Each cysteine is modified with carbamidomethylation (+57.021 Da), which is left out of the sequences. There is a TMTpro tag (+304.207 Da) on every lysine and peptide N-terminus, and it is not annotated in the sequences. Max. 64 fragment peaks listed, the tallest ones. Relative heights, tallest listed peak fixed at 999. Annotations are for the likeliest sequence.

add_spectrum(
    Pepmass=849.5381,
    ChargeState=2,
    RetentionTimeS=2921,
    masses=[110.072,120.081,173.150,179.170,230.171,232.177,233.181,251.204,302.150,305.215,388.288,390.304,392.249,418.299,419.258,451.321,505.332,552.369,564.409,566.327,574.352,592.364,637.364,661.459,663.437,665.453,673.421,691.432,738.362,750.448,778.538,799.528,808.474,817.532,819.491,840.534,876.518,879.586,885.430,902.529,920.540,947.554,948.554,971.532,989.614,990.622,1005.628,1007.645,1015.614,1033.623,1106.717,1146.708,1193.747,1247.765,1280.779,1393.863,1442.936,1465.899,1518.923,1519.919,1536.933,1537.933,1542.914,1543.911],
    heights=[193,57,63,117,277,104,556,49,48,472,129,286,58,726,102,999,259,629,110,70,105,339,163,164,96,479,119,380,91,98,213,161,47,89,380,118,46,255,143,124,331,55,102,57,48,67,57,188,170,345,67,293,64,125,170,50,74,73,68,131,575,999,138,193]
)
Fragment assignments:
  305.22 intact tag
  390.30 a1
  418.30 b1
  451.32 y1
  505.33 b2
  552.37 y2
  574.35 b3-H2O
  592.36 b3
  663.44 a4
  665.45 y3
  673.42 b4-H2O
  691.43 b4
  778.54 y4
  819.49 b5
  840.53 precursor-H2O(2+)
  879.59 y5
  902.53 b6-H2O
  920.54 b6
  990.62 y6-NH3
  1005.63 a7
  1007.65 y6
  1015.61 b7-H2O
  1033.62 b7
  1106.72 y7
  1146.71 b8
  1193.75 y8
  1247.77 b9
  1280.78 y9
Putative peptide: LSSVQTLLTK
Confidence: 99%
Close rivals: none found
Calculated monoisotopic mass: 1697.0584 Da
Precursor mass error: +1.9 ppm
Share of listed intensity explained: 59%
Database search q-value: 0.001
Protein: Spectrin alpha chain, non-erythrocytic 1 (SPTAN1, Q13813)
Protein positions: 2008-2017
Protein's organism: Homo sapiens
Neutral mass: 1697.062 Da
Cleavage: one end was not made by the enzyme

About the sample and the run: The material is from Homo sapiens. The sample: material: cells; health: childhood B cell precursor acute lymphoblastic leukemia; extract: soluble protein after heat treatment; fraction: 56. Cleaved with trypsin. Which instrument and fragmentation? Q Exactive HF and HCD.